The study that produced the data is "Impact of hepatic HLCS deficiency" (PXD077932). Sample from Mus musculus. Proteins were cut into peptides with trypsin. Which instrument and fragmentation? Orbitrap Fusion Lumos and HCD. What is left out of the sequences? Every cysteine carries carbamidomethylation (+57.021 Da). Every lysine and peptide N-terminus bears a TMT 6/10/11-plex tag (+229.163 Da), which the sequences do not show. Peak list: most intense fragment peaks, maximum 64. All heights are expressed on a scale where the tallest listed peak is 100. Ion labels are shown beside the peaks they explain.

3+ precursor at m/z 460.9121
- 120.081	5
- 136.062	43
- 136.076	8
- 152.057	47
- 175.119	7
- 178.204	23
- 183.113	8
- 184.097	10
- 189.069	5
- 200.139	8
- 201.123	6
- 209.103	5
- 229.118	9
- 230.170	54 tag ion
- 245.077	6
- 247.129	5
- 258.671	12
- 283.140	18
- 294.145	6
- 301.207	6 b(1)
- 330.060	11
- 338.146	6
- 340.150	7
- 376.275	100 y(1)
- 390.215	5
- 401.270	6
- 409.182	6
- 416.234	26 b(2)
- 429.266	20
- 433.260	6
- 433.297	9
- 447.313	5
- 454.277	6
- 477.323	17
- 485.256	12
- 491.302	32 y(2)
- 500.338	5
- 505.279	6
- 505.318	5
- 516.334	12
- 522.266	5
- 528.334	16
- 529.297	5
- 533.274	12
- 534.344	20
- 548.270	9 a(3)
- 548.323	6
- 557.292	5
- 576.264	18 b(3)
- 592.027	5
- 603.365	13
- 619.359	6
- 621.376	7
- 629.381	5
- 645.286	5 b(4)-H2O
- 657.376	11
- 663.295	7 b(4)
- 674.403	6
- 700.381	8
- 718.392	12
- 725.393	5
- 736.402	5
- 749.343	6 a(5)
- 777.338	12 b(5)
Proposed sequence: ADCSNIDK - 99%
Modified residues: only the fixed ones
Formula: C51[13C]8H99N13[15N]2O20S
Monoisotopic mass: 1379.7121 Da
Precursor error: +1.7 ppm
Explained intensity: 34%
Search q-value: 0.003